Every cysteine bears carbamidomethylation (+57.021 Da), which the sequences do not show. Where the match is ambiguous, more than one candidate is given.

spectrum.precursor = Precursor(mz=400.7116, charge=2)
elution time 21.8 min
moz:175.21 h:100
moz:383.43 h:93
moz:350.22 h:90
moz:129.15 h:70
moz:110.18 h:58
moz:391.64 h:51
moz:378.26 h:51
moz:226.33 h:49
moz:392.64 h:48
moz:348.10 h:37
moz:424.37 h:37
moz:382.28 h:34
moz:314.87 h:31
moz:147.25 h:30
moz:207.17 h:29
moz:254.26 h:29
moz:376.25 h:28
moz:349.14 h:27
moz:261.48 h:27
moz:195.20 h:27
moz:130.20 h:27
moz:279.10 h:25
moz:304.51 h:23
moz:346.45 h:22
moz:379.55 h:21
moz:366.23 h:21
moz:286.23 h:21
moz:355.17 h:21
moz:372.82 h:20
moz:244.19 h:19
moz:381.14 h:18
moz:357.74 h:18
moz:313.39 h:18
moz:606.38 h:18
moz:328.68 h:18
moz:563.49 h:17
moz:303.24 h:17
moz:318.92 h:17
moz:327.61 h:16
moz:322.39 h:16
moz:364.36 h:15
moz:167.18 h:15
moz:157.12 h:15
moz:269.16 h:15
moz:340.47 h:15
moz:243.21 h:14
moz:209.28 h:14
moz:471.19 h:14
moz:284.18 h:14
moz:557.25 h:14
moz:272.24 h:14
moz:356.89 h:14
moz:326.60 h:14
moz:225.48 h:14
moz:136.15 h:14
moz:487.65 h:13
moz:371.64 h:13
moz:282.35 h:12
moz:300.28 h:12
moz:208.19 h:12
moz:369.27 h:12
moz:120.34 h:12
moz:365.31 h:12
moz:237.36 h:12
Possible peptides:
1) ENIEAPK (low)
2) EEAGGIPK (very low)
Another sequence also explains some of the peaks.
Assigned peaks (first sequence):
129.15 y1-18
147.25 y1
244.19 y2 or b2
391.64 parent-18^2
557.25 y5 or b5

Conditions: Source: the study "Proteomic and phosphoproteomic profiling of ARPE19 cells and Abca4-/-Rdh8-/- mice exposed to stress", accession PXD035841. The study covers Homo sapiens and Mus musculus. Conditions of this sample: genotype: Abca4-/-Rdh8-/- double knockout; material: retina. Proteins were cut into peptides with trypsin. Fragmentation by HCD; spectra measured on Orbitrap Fusion Lumos. Low-resolution MS/MS; allow 0.5 m/z on fragment masses.